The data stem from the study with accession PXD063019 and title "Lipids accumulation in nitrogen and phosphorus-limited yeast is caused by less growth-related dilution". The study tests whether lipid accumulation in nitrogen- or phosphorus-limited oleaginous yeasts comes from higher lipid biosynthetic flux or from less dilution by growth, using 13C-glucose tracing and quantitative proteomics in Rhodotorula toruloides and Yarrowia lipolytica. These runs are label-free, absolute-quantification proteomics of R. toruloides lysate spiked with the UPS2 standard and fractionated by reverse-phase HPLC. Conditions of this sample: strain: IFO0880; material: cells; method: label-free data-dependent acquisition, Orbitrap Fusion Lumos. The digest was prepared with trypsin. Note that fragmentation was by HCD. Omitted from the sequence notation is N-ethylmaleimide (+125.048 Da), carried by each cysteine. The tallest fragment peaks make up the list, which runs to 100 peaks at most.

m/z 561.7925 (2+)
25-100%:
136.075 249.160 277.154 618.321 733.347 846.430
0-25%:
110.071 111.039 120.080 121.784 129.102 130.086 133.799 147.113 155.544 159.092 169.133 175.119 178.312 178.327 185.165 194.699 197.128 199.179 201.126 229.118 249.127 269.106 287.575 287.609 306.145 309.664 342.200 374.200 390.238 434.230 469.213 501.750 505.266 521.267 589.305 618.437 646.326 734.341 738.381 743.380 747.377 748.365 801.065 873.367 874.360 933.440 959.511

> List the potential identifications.
YLLDPSTASR
Assignment confidence: 99%

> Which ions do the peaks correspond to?
136.075 is immonium Y | 175.119 is y1 | 229.118 is int LD | 249.160 is a2 | 277.154 is b2 | 309.664 is y6++ | 342.200 is int LLD | 390.238 is b3 | 505.266 is b4 | 521.267 is y5 | 618.321 is y6 | 733.347 is y7 | 846.430 is y8 | 959.511 is y9

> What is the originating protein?
Phenazine biosynthesis PhzC/PhzF family protein (Rt10032_c12g4767, A0A511KK49, Rhodotorula toruloides), residues 255 to 264; it is shared, with other genes numbering 2.

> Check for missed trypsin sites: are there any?
None were missed.